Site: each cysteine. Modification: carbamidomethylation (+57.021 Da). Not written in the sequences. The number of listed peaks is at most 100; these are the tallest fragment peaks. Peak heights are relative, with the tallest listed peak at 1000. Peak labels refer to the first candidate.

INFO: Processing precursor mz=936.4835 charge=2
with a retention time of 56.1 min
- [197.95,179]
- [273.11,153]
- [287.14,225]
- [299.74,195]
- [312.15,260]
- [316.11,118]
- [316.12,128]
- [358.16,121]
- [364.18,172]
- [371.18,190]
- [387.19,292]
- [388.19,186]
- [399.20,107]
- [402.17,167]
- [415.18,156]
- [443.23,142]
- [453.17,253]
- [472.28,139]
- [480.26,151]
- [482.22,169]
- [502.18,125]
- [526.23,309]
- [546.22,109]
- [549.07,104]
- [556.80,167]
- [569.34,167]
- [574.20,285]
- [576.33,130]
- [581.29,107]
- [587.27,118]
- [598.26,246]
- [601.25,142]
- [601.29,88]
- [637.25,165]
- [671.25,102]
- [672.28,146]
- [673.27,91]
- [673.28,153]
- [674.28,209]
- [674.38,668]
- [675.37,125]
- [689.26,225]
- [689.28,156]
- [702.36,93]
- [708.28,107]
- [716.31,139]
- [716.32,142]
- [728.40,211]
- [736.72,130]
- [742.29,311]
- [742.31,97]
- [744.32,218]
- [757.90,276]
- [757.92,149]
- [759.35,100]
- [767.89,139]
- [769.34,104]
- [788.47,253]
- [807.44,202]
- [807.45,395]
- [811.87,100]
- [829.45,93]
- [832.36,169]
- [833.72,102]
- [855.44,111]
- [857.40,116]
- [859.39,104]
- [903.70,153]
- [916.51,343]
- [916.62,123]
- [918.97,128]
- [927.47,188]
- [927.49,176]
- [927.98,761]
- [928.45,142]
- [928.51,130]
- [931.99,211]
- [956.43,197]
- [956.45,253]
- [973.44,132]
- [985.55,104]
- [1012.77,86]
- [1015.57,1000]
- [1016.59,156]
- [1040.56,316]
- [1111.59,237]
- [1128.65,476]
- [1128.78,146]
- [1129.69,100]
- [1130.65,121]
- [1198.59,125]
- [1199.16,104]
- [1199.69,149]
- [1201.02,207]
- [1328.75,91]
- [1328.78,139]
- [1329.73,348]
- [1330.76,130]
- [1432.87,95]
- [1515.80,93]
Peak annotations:
316.11  int GEE
358.16  b3
415.18  b4
673.27  b6
674.38  y6
716.31  a7
744.32  b7
757.90  y14^2
807.44  y15^2
857.40  b8
916.51  y8
927.47  precursor-H2O^2
927.98  precursor-NH3^2
928.45  a9
956.45  b9
1015.57  y9
1128.65  y10
1198.59  b11
1199.69  y11
1328.75  y12
Putative peptide: EEVGEEAIVELVENGKK
Conf.: 0.99
Also possible: none close
PTMs: none
Theoretical neutral mass: 1870.9524 Da
Cleavages seen: 9 of 16
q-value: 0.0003
Taxon: Homo sapiens

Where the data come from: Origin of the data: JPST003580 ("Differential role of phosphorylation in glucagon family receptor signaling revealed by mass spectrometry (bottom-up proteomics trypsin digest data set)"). Organism(s): Homo sapiens. FreeStyle 293-F lysates; anti-FLAG (or streptavidin) enrichment on AssayMap Bravo; reduction, alkylation, trypsin/Lys-C digest; nanoElute C18 80 min gradient on timsTOF Pro, DDA-PASEF and DIA-PASEF; Mascot search and Skyline quantification. Conditions of this sample: strain: FreeStyle 293-F; material: cells; treatment: GIP (1-42); dose: 1 µM; time: 10 min. The proteins were cleaved with trypsin.